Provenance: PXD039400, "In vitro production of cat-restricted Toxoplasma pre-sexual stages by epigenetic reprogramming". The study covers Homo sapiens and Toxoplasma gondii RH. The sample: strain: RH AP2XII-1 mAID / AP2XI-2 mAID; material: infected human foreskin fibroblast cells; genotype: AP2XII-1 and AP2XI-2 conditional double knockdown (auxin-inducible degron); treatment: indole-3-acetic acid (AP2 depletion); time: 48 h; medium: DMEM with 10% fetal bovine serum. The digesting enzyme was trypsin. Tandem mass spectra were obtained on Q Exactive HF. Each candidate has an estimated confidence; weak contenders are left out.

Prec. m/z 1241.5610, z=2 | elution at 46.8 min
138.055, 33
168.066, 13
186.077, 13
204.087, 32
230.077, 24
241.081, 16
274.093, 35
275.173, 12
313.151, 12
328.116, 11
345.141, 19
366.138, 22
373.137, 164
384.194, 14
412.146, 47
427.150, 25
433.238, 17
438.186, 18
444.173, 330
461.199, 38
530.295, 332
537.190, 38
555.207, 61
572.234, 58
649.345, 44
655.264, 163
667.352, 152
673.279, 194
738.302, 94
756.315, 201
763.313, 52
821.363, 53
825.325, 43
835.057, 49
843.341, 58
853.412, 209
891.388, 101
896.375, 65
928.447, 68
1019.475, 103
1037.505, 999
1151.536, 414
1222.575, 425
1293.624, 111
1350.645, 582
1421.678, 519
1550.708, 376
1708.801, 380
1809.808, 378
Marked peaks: 230.077 = internal DN, 241.081 = b2-H2O, 275.173 = y3, 313.151 = internal PSAG, 345.141 = a3, 373.137 = b3, 427.150 = b4-NH3, 433.238 = y5, 444.173 = b4, 530.295 = y6, 555.207 = b5-NH3, 572.234 = b5, 649.345 = y7-H2O, 655.264 = b6-H2O, 667.352 = y7, 673.279 = b6, 756.315 = b7-H2O, 843.341 = b8-H2O, 853.412 = y9, 1019.475 = y11-H2O, 1037.505 = y11, 1151.536 = y12, 1222.575 = y13, 1293.624 = y14, 1350.645 = y15, 1421.678 = y16, 1550.708 = y17, 1708.801 = y19, 1809.808 = y20
Ranking: {"[Acetyl]-TDNAQTTSAEAGAANPSGEHPSAGAK": "99%"}
PTMs: acetylation on the N-terminus | Monoisotopic mass: 2481.1004 Da | Share of listed intensity explained: 88% | Backbone bonds with an ion: 17 of 25 | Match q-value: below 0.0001 | Protein: Uncharacterized protein (BN1205_076390, B9PL60) | Location: 2-27 | Species: Toxoplasma gondii | Precursor neutral mass: 2481.107 Da